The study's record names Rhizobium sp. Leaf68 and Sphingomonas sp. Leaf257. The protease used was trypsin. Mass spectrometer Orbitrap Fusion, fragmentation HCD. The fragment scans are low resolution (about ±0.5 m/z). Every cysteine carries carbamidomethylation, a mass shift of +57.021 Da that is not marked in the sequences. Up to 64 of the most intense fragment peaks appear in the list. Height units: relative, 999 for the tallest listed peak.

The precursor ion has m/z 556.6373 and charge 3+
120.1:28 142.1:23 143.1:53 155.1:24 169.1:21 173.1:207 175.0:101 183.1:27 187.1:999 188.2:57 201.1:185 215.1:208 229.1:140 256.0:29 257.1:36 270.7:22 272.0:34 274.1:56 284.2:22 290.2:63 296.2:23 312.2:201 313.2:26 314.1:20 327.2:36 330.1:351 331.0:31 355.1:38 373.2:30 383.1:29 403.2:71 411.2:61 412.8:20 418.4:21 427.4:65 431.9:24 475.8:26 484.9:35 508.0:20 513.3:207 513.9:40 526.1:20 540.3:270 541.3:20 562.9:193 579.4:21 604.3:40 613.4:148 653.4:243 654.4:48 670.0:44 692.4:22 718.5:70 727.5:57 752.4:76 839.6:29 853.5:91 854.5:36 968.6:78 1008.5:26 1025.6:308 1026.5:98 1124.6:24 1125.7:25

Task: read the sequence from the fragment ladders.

The precursor is at m/z 556.6373, its charge is 3+, and its neutral mass is 1666.890 Da.

Reading from the C-terminal end, the y series starts at water plus a proton (19.018):
y1 175.0: +156.0 = R
y2 290.2: +115.2 = D
y3 403.2: +113.0 = L/I
y4 540.3: +137.1 = H
y5 653.4: +113.1 = L/I
y6 752.4: +99.0 = V
y7 853.5: +101.1 = T
y8 968.6: +115.1 = D
y9 1025.6: +57.0 = G
y10 1124.6: +99.0 = V
From the end of the y ladder to the whole peptide (MH+): 543.3 = a gap, not read here

b series, read from the N-terminus, beginning at a proton (1.007):
b2 215.1: +214.1 = a gap that could be D + V, or L/I + T
b3 330.1: +115.0 = D

The complement of y 1124.6 lies 214.2 from b 330.1: a gap that could be D + V, or L/I + T

Partial sequence: [214.1 Da]D[214.2 Da]VGDTVLHLDR. L = Leu or Ile.

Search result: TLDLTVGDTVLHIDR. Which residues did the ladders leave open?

214.1 = TL (calculated 214.132)
214.2 = LT (calculated 214.132)
The peptide's calculated mass is 1666.889 Da.

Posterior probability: 99%
Ions assigned: 187.1 = a2+; 330.1 = b3+; 1025.6 = y9+; 540.3 = y4+; 653.4 = y5+; 215.1 = b2+; 513.3 = y9++; 312.2 = b3-H2O+; 562.9 = y10++; 613.4 = y11++; 175.0 = y1+; 1026.5 = y9+ 13C; 853.5 = y7+; 968.6 = y8+; 752.4 = y6+; 403.2 = y3+; 427.4 = y7++; 290.2 = y2+; 727.5 = y13++; 654.4 = y5+ 13C; 670.0 = y12++; 327.2 = y5++; 854.5 = y7+ 13C; 484.9 = y8++; 1008.5 = y9-NH3+; 1124.6 = y10+; 270.7 = y4++; 541.3 = y4+ 13C